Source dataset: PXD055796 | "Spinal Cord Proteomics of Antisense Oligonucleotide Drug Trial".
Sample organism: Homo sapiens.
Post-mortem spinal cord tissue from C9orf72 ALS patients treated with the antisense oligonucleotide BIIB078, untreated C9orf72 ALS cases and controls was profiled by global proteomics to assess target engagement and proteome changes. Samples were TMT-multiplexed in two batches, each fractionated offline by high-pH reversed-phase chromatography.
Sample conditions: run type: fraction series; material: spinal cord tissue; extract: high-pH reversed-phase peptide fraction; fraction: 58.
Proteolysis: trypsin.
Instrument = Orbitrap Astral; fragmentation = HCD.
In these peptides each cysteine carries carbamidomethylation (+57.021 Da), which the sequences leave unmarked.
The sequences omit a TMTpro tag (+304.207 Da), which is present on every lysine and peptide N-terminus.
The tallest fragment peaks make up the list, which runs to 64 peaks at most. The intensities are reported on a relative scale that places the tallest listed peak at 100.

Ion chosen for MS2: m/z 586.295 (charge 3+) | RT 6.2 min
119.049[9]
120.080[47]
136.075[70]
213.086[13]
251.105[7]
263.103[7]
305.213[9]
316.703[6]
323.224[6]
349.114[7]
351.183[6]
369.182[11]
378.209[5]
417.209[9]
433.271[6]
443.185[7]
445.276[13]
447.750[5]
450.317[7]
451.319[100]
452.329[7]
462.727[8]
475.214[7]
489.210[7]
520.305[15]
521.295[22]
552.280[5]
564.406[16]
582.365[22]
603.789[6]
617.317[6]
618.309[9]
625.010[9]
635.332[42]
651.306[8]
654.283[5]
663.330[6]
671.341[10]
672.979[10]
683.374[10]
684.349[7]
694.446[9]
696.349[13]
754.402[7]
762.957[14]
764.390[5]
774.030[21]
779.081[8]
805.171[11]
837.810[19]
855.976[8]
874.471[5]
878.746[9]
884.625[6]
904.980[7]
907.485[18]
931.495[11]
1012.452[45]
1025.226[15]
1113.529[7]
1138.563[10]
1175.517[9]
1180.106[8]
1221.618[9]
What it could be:
* SENFDDYMK (prob. 0.98)
Mods: only the fixed ones
Chemical formula: C65[13C]14H119N13[15N]4O25S
Monoisotopic mass: 1755.8635 Da
Bonds covered: 5 of 8
Residues the ladder does not order: S1-E2, F4-D6
Peak assignments: 120.080 -> immonium F; 136.075 -> immonium Y; 263.103 -> int FD; 305.213 -> cleaved tag; 451.319 -> y1; 521.295 -> b2; 582.365 -> y2; 617.317 -> b3-H2O; 618.309 -> b3-NH3; 635.332 -> b3; 764.390 -> b4-H2O; 1012.452 -> b6; 1175.517 -> b7